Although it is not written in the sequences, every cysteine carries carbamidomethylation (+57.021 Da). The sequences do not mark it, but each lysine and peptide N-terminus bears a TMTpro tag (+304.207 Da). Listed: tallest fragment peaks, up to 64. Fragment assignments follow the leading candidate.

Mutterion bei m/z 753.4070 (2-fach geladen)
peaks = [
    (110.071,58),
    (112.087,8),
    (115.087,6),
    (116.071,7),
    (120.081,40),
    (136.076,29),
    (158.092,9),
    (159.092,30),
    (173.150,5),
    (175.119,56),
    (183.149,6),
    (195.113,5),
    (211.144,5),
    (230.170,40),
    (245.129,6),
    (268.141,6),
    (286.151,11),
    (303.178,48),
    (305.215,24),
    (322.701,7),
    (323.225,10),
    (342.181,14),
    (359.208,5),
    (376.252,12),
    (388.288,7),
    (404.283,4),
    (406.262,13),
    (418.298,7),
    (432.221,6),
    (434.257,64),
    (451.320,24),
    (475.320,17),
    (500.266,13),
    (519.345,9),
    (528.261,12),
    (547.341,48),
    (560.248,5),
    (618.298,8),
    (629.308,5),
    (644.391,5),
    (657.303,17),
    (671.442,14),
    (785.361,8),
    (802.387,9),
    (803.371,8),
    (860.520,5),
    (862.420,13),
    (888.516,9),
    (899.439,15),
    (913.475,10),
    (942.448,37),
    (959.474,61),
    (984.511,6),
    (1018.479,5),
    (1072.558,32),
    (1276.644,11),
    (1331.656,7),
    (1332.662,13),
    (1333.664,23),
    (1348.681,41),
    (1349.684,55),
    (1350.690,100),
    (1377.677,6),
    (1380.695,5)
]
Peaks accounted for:
- Imm-R-NH3, 112.087
- Imm-F, 120.081
- y1-NH3, 158.092
- Imm-W, 159.092
- y1, 175.119
- internal LP-CO, 183.149
- internal PP, 195.113
- internal LP, 211.144
- internal PF, 245.129
- y2-NH3, 286.151
- y2, 303.178
- tag ion, 305.215
- internal PPF, 342.181
- a1, 406.262
- y3, 432.221
- b1, 434.257
- a2, 519.345
- internal PPFW, 528.261
- b2, 547.341
- internal PFWE, 560.248
- y4, 618.298
- b3, 644.391
- internal PPFWE, 657.303
- internal PPFWEQ, 785.361
- a5, 860.520
- y6, 862.420
- b5, 888.516
- y7-NH3, 942.448
- y7, 959.474
- y8, 1072.558
Hits:
  ELPPFWEQR 99%
Formula: C65[13C]7H105N15[15N]2O18 | Monoisotopic mass: 1504.7999 Da | Precursor mass error: -0.3 ppm | Bonds covered: 7 of 8 | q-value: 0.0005 | Source protein: Helicase-like transcription factor (HLTF, Q14527) | Measured neutral mass: 1504.799 Da | Stretches of unproven order: P4-F5

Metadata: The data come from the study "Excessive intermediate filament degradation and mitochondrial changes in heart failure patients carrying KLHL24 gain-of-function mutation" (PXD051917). The sample is from Homo sapiens. Proteolysis: trypsin. Instrument: Orbitrap Exploris 480 (fragmentation by HCD).